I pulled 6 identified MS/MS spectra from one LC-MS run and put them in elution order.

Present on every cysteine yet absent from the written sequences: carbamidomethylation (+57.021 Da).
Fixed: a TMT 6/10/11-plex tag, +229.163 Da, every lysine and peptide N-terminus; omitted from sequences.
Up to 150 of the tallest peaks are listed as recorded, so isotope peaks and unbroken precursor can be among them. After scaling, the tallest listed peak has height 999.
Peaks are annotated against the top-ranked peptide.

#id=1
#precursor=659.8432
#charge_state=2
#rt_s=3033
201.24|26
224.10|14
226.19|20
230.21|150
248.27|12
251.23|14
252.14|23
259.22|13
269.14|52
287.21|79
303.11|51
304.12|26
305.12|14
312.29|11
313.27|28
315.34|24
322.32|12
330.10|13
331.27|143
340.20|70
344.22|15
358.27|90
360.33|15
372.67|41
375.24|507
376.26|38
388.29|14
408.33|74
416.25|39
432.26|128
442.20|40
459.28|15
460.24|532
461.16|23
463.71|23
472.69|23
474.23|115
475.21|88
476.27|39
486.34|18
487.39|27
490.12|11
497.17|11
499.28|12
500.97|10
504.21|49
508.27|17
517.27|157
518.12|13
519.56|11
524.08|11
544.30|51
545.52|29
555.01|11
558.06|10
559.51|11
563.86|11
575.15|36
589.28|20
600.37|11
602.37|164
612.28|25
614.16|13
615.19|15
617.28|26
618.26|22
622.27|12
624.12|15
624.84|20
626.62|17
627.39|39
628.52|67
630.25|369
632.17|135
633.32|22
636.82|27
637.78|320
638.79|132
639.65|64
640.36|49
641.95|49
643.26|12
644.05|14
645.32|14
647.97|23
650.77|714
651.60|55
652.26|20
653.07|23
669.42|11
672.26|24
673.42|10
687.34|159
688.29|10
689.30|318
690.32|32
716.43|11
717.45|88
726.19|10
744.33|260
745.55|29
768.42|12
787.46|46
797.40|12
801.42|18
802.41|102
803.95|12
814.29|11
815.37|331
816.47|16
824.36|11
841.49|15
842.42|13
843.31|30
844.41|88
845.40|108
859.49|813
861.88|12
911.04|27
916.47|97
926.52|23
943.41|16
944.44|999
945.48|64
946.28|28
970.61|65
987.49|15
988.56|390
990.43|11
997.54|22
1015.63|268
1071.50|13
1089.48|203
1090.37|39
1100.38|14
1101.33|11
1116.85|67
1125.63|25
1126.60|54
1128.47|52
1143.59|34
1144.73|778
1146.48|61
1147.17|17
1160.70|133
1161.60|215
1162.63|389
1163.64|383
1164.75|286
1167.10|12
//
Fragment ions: y3 = 375.24, y4 = 504.21, y5 = 575.15, y6 = 632.17, y7 = 689.30, y8 = 802.41, y9 = 859.49, y10 = 988.56, b1 = 331.27, b2 = 460.24, b3 = 517.27, b4 = 630.25, b5 = 687.34, b6 = 744.33, b7 = 815.37, b8 = 944.44, b9 = 1015.63, b10 = 1144.73, y2-NH3 = 287.21, y3-NH3 = 358.27, y7-NH3 = 672.26, b2-H2O = 442.20, b4-H2O = 612.28, b8-H2O = 926.52, b9-H2O = 997.54, b10-H2O = 1126.60, a1 = 303.11, a2 = 432.26, a4 = 602.37, a8 = 916.47, prec-H2O++ = 650.77, y3 M+1 = 376.26, b2 M+1 = 461.16, b3 M+1 = 518.12, y6 M+1 = 633.32, y7-NH3 M+1 = 673.42, b5 M+1 = 688.29, y7 M+1 = 690.32, b7 M+1 = 816.47, b8 M+1 = 945.48
Possible sequences:
1. TEGLGGAEAER - 0.99
PTMs: only the fixed ones
Chemical formula: C51[13C]4H92N15[15N]O21
Monoisotopic mass: 1317.6727 Da

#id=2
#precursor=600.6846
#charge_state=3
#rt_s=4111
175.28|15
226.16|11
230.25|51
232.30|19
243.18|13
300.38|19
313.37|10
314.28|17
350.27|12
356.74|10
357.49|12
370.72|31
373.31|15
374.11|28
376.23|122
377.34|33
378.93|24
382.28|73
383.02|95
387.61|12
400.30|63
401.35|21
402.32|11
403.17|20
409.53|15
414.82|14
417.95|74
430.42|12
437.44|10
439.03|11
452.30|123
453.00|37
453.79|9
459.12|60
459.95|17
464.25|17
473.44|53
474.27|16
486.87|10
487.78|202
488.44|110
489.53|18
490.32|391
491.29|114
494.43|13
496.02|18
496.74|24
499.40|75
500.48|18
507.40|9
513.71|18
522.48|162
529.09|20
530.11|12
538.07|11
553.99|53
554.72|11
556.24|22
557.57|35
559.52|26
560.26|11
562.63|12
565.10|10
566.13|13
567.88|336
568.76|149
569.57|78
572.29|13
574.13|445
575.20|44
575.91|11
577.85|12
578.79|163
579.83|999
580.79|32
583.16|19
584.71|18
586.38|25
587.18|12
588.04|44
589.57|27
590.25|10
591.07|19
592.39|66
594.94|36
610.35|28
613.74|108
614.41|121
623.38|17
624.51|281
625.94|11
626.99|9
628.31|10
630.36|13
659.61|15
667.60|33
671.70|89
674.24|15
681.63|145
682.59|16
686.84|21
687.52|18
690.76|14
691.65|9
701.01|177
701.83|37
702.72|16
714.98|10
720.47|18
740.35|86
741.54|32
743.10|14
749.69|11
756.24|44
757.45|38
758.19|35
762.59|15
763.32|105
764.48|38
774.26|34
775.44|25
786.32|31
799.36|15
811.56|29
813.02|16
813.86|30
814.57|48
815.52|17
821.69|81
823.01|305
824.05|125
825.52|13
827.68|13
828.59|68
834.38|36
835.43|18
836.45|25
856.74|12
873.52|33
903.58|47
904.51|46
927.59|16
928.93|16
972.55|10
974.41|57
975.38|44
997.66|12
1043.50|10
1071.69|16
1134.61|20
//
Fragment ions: y3 = 400.30, y5 = 828.59, y8++ = 557.57, y9++ = 613.74, y10++ = 671.70, b3 = 459.12, b4 = 574.13, b6 = 774.26, b7 = 873.52, b9++ = 522.48, b10++ = 701.01, b4-H2O = 556.24, b11-H2O++ or y4-NH3 = 740.35, y3 M+1 = 401.35, b3 M+1 = 459.95, b4 M+1 = 575.20
Possible sequences:
1. GGDDISVVAKPQR - 0.99
PTMs: only the fixed ones
Chemical formula: C72[13C]8H136N20[15N]2O24
Monoisotopic mass: 1799.0307 Da

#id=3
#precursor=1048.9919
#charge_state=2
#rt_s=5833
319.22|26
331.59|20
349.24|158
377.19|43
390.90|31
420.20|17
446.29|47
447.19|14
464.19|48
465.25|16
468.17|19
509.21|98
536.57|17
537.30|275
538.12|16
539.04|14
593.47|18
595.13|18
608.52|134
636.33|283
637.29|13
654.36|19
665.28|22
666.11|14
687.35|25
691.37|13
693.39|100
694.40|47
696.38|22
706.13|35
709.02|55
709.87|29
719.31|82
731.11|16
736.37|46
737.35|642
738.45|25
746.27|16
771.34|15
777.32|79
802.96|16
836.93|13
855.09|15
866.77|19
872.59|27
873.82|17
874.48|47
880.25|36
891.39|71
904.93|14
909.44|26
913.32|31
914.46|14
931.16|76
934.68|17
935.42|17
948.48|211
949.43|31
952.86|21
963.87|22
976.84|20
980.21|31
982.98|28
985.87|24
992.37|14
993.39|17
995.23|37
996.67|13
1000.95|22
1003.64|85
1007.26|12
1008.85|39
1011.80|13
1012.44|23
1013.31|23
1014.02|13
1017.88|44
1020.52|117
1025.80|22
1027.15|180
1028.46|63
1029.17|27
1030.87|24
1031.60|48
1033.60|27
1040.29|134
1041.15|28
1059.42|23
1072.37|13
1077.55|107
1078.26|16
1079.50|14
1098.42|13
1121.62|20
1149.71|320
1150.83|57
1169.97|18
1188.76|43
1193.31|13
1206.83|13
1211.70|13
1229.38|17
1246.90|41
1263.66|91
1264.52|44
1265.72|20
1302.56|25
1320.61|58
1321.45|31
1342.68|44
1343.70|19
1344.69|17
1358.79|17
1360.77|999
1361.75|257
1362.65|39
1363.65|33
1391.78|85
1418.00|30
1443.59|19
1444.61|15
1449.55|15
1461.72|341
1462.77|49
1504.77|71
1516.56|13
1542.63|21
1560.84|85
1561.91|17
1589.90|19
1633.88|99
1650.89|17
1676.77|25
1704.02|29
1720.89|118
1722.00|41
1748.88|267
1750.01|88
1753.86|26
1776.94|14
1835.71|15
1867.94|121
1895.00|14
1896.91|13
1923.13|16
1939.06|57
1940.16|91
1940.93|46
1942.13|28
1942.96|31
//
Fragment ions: y3 = 349.24, y4 = 464.19, y7 = 777.32, y9 = 948.48, y10 = 1077.55, y12 = 1263.66, y13 = 1360.77, y14 = 1461.72, y15 = 1560.84, y16 = 1720.89, b1 = 377.19, b2 = 537.30, b3 = 636.33, b4 = 737.35, b7 = 1020.52, b8 = 1149.71, b10 = 1320.61, b11 = 1391.78, b12 = 1504.77, b13 = 1633.88, b14 = 1748.88, y13-H2O = 1342.68, b4-H2O = 719.31, a2 = 509.21, a3 = 608.52, a8 = 1121.62, prec-H2O++ = 1040.29, y4 M+1 = 465.25, b2 M+1 = 538.12, b3 M+1 = 637.29, b4 M+1 = 738.45, y9 M+1 = 949.43, b8 M+1 = 1150.83, y12 M+1 = 1264.52, b10 M+1 = 1321.45, y13 M+1 = 1361.75, y14 M+1 = 1462.77, y15 M+1 = 1561.91, y16 M+1 = 1722.00, b14 M+1 = 1750.01
Possible sequences:
1. FCVTPGEEGNALEDSSR - 0.99
PTMs: only the fixed ones
Chemical formula: C84[13C]4H138N23[15N]O33S
Monoisotopic mass: 2095.9683 Da

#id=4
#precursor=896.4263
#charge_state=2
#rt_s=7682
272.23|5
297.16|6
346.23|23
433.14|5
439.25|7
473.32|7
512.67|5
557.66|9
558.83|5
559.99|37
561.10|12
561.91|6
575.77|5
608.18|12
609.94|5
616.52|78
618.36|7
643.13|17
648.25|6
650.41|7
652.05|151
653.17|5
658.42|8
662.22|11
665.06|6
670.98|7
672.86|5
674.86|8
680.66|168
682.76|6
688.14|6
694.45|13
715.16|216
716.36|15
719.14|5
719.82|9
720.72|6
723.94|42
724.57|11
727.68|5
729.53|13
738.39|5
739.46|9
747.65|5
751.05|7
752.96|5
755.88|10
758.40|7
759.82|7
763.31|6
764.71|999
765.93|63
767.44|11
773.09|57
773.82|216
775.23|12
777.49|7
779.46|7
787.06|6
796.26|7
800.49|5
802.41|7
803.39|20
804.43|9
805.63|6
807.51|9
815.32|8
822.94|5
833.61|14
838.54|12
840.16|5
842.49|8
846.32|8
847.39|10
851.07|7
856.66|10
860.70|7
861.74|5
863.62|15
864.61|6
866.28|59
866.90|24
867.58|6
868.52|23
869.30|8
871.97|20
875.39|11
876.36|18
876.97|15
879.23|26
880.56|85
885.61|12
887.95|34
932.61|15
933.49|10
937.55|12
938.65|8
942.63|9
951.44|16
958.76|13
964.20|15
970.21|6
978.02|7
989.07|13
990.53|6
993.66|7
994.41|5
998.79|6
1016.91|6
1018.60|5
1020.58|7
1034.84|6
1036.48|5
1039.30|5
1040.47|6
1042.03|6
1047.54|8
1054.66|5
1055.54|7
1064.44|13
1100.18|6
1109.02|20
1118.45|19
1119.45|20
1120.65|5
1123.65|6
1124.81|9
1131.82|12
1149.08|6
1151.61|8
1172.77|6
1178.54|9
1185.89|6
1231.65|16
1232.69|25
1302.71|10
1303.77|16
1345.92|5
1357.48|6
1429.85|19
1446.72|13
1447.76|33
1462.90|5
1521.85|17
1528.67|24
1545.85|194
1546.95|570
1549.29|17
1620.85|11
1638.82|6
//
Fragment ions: y3 = 346.23, b13 = 1545.85, b13-NH3 = 1528.67
Possible sequences:
1. NECGIEGEIAGSVPM - 0.90
PTMs: only the fixed ones
Chemical formula: C71[13C]4H123N18[15N]O27S2
Monoisotopic mass: 1790.8382 Da

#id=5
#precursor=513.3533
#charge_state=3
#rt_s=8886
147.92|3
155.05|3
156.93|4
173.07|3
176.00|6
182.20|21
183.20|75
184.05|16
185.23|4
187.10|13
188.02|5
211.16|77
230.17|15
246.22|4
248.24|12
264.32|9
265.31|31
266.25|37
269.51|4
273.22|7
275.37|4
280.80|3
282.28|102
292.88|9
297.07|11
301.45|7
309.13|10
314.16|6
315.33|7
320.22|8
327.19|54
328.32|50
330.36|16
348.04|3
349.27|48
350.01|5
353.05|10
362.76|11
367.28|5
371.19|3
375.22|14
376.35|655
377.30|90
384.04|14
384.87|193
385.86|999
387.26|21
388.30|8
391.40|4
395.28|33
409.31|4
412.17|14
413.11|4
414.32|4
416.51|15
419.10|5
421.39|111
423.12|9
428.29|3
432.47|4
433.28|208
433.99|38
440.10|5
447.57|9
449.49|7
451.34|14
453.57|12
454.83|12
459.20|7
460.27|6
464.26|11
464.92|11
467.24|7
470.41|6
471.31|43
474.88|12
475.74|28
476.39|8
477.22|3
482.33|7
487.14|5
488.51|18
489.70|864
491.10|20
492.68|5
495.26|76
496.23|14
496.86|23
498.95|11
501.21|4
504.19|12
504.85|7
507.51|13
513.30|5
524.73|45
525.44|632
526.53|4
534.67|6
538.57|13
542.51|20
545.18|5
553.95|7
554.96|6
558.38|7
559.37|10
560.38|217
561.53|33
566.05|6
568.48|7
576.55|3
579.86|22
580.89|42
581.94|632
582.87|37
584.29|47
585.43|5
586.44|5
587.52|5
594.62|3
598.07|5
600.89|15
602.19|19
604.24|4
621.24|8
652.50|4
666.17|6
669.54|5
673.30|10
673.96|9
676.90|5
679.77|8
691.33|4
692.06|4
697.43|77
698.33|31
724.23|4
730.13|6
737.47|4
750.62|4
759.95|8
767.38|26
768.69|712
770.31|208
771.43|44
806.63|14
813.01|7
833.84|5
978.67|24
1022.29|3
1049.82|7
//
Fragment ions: y1 = 376.35, y3 = 560.38, y5 = 770.31, y5++ = 385.86, y6++ = 421.39, b4 = 584.29, b5 = 697.43, b5++ = 349.27, b6 = 768.69, b6++ = 384.87, b7++ = 433.28, b8 = 978.67, b8++ = 489.70, b9++ = 525.44, b10++ = 581.94, y1 M+1 = 377.30, y3 M+1 = 561.53, b4 M+1 = 585.43, b5 M+1 = 698.33, y5 M+1 = 771.43
Possible sequences:
1. ALGLLAPLALK - 0.99
PTMs: only the fixed ones
Chemical formula: C68[13C]8H134N14[15N]2O16
Monoisotopic mass: 1537.0373 Da

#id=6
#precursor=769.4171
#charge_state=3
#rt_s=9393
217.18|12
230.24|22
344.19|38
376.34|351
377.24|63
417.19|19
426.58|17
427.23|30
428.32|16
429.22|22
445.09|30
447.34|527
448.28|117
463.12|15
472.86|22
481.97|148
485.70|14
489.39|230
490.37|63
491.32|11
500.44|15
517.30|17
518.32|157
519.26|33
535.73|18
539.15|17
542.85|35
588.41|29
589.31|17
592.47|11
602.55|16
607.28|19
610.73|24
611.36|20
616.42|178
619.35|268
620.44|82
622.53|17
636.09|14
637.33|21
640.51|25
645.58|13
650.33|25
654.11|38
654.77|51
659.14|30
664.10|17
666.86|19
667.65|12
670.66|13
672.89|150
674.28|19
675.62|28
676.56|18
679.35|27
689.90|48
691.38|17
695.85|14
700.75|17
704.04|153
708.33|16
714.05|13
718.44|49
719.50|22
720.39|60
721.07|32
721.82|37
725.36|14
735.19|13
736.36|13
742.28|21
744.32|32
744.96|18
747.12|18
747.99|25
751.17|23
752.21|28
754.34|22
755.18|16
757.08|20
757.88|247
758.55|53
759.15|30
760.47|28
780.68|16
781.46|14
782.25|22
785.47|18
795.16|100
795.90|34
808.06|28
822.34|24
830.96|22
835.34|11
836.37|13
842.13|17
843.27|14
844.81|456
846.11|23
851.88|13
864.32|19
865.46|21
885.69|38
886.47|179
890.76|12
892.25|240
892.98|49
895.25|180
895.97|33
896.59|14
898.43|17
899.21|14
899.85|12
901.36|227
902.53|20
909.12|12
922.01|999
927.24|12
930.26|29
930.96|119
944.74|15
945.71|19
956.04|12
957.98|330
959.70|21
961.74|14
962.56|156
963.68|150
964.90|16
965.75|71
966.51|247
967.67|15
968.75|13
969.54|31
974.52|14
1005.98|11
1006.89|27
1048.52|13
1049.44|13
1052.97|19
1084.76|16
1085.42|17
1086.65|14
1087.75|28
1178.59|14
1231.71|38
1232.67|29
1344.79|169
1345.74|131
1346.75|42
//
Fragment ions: y1 = 376.34, y2 = 447.34, y3 = 518.32, y4 = 619.35, y5 = 718.44, y6 = 865.46, y7 = 962.56, y7++ = 481.97, b3 = 637.33, b6 = 969.54, b8 = 1231.71, b8++ = 616.42, b9 = 1344.79, b9++ = 672.89, b11++ = 795.16, b12++ = 844.81, b13++ = 895.25, b14++ = 930.96, y1 M+1 = 377.24, y2 M+1 = 448.28, y3 M+1 = 519.26, y4 M+1 = 620.44, y5 M+1 = 719.50, b8 M+1 = 1232.67, b9 M+1 = 1345.74
Possible sequences:
1. IFFCTADM[Oxidation]LPFVTAAK - 0.99
PTMs: oxidation on M8
Chemical formula: C102[13C]8H170N20[15N]2O27S2
Monoisotopic mass: 2305.2256 Da

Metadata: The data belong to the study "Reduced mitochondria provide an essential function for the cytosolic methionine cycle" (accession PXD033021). The sample comes from Paratrimastix pyriformis. The sample: material: cells; tmt channels: differential centrifugation subcellular fractions (LOPIT). The digest was prepared with trypsin. Instrument used: Orbitrap Fusion. Fragmentation used: CID. Low-resolution MS/MS; allow 0.5 m/z on fragment masses.